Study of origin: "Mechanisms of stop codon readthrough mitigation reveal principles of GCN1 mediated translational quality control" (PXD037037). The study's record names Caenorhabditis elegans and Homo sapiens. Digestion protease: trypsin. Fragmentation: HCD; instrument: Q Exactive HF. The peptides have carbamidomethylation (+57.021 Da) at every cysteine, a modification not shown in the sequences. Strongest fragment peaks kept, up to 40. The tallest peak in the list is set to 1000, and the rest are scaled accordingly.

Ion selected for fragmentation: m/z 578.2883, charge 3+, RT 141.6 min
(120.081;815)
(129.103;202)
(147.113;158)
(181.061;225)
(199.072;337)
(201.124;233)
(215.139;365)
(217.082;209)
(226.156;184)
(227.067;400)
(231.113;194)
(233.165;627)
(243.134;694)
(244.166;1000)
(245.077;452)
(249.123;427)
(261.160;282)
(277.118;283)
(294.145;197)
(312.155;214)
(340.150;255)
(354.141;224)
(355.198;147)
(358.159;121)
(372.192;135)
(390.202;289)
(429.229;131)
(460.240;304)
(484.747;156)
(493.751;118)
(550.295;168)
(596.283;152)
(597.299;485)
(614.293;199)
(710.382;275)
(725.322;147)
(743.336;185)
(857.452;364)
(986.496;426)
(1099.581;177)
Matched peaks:
* 147.113 = y1
* 244.166 = y2
* 460.240 = y4
* 597.299 = y5
* 710.382 = y6
* 857.452 = y7
* 429.229 = y7^2+
* 986.496 = y8
* 493.751 = y8^2+
* 1099.581 = y9
* 550.295 = y9^2+
* 245.077 = b2
* 358.159 = b3
* 129.103 = y1-18
* 226.156 = y2-18
* 355.198 = y3-18
* 484.747 = y8-18^2+
* 227.067 = b2-18
* 340.150 = b3-18
* 217.082 = a2
* 215.139 = int LE-28
* 233.165 = int FL-28
* 243.134 = int LE
* 249.123 = int EF-28
* 261.160 = int FL
* 277.118 = int EF
* 354.141 = int HSE
* 372.192 = int LEF-18
* 390.202 = int LEF
* 120.081 = immonium F
Match: EDLEFLEFLHSEPK
ID confidence: very high
Other possibilities: none found
Formula: C80H117N17O26 | Precursor mass error: +4.3 ppm | Intensity explained: 83% | Protein match: Nucleolar protein 16 (CELE_F49E2.5, A0A4V0IKJ7) | Residues: 794-807 | Residues the ladder does not order: E1-D2, E4-F5, S11-E12